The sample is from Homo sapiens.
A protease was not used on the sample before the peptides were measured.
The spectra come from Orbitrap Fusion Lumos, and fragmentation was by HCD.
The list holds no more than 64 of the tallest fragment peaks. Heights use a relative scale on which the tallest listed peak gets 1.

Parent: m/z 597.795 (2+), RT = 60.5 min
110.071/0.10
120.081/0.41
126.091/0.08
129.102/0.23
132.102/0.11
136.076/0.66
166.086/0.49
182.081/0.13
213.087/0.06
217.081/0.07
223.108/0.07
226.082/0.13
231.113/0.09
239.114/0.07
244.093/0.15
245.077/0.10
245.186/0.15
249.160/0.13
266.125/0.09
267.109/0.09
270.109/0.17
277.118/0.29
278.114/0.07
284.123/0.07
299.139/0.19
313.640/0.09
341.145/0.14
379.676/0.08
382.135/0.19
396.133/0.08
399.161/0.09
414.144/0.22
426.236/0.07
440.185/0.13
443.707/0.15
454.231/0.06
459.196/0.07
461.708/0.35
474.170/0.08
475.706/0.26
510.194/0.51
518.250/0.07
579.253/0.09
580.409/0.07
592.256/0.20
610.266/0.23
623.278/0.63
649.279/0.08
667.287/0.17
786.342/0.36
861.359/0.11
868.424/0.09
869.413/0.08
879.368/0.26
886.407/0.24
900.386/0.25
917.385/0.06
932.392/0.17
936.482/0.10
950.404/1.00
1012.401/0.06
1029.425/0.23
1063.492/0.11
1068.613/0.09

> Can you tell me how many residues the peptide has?
The peptide is 11 residues long.

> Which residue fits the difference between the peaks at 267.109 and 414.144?
The peaks are 147.035 apart, matching methionine (M) with oxidation with residue mass 147.035.

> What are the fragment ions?
110.071 = immonium H, 132.102 = y1, 239.114 = a2, 245.186 = y2, 267.109 = b2, 270.109 = int(GPD), 284.123 = int(PDA), 341.145 = int(GPDA), 396.133 = b3-18, 414.144 = b3, 440.185 = b8^2+, 475.706 = b9^2+, 592.256 = b5-18, 610.266 = b5, 649.279 = b6-18, 667.287 = b6, 861.359 = b8-18, 879.368 = b8, 886.407 = b9-64, 932.392 = b9-18, 950.404 = b9, 1063.492 = b10

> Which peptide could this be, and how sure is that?
EHM[Oxidation]PVGPDAIL [confident]

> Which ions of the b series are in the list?
b2, b3, b5, b6, b8, b9 and b10.

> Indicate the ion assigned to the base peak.
m/z: 950.404 | Ion: b9 | Description: the first 9 residues (EHMPVGPDA), charge 1+

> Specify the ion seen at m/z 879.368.
Ion b8 is the peak at m/z 879.368: the first 8 residues (EHMPVGPD), charge 1+.

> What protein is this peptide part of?
Large proline-rich protein BAG6 (BAG6, P46379), residues 927 to 937.